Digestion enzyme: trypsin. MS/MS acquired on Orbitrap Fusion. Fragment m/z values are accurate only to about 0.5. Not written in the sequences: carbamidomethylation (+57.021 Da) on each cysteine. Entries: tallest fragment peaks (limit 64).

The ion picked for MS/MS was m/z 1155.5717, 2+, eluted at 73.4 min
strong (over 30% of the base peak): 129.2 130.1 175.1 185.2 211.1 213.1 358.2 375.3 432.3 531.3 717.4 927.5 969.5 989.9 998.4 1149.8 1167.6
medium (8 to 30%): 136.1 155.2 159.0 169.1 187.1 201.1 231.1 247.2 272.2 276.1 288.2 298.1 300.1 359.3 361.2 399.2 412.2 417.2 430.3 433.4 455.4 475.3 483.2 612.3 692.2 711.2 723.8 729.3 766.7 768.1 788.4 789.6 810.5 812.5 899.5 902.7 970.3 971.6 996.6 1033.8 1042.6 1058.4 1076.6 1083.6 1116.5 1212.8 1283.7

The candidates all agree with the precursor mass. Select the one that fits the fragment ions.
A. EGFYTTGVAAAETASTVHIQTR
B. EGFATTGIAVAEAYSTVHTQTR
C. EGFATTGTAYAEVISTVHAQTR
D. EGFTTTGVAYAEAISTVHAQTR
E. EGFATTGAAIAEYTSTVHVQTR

Candidate D. b and y ions matched in the spectrum: 3 for A, 4 for B, 9 for C, 12 for D and 6 for E.

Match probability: 99%
Fragment assignments: 175.1 (y1+ +R); 276.1 (y2+ +T); 475.3 (y4+ +AQ); 612.3 (y5+ +H); 711.2 (y6+ +V); 812.5 (y7+ +T); 899.5 (y8+ +S); 1083.6 (y10+ +AI); 1212.8 (y11+ +E); 1283.7 (y12+ +A); 187.1 (b2+ +EG); 169.1 (b2-H2O+); 417.2 (b4-H2O+); 159.0 (a2+); 136.1 (immonium Y)